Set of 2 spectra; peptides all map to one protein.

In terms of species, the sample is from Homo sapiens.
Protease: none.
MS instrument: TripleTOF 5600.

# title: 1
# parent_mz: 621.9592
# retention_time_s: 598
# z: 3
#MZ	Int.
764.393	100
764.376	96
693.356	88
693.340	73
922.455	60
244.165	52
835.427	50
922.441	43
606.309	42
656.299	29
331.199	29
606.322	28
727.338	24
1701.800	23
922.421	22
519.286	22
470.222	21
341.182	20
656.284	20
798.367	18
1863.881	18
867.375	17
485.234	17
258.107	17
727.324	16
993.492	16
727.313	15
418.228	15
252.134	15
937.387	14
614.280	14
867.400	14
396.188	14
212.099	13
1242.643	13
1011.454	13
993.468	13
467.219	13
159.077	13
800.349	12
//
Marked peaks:
* 159.077 = internal-AS
* 244.165 = y2
* 258.107 = internal-AEG
* 331.199 = y3
* 341.182 = internal-PTAA
* 396.188 = b5-H2O
* 418.228 = y4
* 467.219 = b6-H2O
* 470.222 = internal-PTAAE
* 485.234 = b6
* 519.286 = y5
* 606.309 = y6
* 614.280 = b7
* 693.340 = y7
* 764.376 = y8
* 800.349 = b9
* 835.427 = y9
* 922.441 = y10
* 993.492 = y11
* 1011.454 = b12-H2O
* 1701.800 = y19-H2O
Best hit: GSPTAAEGEAASAASSTSSPK - 99%

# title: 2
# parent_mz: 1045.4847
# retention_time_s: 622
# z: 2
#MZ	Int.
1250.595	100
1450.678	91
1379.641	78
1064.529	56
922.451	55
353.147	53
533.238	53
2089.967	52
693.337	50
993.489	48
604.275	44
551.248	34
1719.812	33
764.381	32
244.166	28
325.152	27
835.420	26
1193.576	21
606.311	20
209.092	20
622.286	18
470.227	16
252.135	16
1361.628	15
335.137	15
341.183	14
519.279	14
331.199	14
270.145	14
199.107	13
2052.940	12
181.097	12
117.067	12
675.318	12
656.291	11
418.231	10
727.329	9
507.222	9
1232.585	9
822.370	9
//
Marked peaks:
* 199.107 = a2
* 209.092 = b2-H2O
* 244.166 = y2
* 252.135 = internal-PTA-H2O
* 270.145 = internal-PTA
* 331.199 = y3
* 341.183 = internal-PTAA
* 353.147 = b4-H2O
* 418.231 = y4
* 470.227 = internal-PTAAE
* 519.279 = y5
* 551.248 = b6-H2O
* 606.311 = y6
* 622.286 = b7-H2O
* 764.381 = y8
* 822.370 = b9-H2O
* 835.420 = y9
* 922.451 = y10
* 993.489 = y11
* 1064.529 = y12
* 1193.576 = y13
* 1232.585 = y14-H2O
* 1250.595 = y14
* 1361.628 = y15-H2O
* 1379.641 = y15
* 1450.678 = y16
* 1719.812 = y19
* 2089.967 = parent
Best hit: EPGSPTAAEGEAASAASSTSSPK - 99%

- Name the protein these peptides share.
  Myristoylated alanine-rich C-kinase substrate (MARCKS, P29966).

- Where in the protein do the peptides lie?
  EPGSPTAAEGEAASAASSTSSPK (115-137), GSPTAAEGEAASAASSTSSPK (117-137).

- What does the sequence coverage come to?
  The covered part amounts to 23 of 332 residues (7%).